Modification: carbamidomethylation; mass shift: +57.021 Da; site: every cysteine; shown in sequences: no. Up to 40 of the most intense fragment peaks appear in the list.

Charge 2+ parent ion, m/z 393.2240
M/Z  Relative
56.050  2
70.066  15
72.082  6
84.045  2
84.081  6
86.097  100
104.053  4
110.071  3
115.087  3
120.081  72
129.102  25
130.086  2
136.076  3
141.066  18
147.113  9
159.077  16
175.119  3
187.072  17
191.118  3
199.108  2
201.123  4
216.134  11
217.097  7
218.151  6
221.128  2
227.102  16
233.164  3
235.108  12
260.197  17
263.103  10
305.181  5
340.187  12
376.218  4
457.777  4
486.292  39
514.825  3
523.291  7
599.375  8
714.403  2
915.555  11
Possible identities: {"ADLPELK": 0.99}
Modified residues: none
Calculated mass: 784.4331 Da
Error: +0.5 ppm
Cleavages seen: 5 of 6
Taxon: Nematostella vectensis
Precursor neutral mass: 784.433 Da
Peak assignments:
70.066 → Imm-P
84.045 → Imm-E-H2O
84.081 → Imm-K-NH3
86.097 → Imm-L/I
129.102 → y1-H2O
130.086 → y1-NH3
147.113 → y1
159.077 → a2
187.072 → b2
199.108 → int(PE-CO)
227.102 → int(PE)
260.197 → y2
340.187 → int(LPE)
486.292 → y4
599.375 → y5
714.403 → y6

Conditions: organism=Nematostella vectensis. The sample was digested using trypsin. Acquisition was done on Q Exactive. Note that fragments of known charge are reported as if singly charged.